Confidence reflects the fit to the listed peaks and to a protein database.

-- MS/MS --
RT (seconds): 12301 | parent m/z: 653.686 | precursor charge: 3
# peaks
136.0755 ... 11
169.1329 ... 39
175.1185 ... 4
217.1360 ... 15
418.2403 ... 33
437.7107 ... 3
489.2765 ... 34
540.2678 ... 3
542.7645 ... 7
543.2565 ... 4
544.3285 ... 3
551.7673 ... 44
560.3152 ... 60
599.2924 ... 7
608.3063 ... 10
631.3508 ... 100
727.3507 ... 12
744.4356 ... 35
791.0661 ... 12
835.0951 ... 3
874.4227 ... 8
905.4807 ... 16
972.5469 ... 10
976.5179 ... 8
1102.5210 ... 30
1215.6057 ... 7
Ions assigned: 175.1185 y1, 418.2403 y4, 489.2765 y5, 560.3152 y6, 631.3508 y7, 744.4356 y8, 972.5469 y10, 599.2924 b5, 727.3507 b6, 874.4227 b7, 437.7107 b7 2+, 1102.5210 b9, 551.7673 b9 2+, 1215.6057 b10, 608.3063 b10 2+, 542.7645 b9-H2O 2+, 543.2565 b9-NH3 2+
Proposed sequence: QRGQEQFLDLLAAAGVSR (very strong)
Formula: C84H139N27O27
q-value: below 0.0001
From protein: Epimerase (kguE, Q88HH8)
Residues: 20-37
Protein's organism: Pseudomonas putida
Measured neutral mass: 1958.036 Da

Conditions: The biological source of the sample is Pseudomonas putida KT2440. Digest: trypsin. MS/MS acquired on LTQ Orbitrap XL.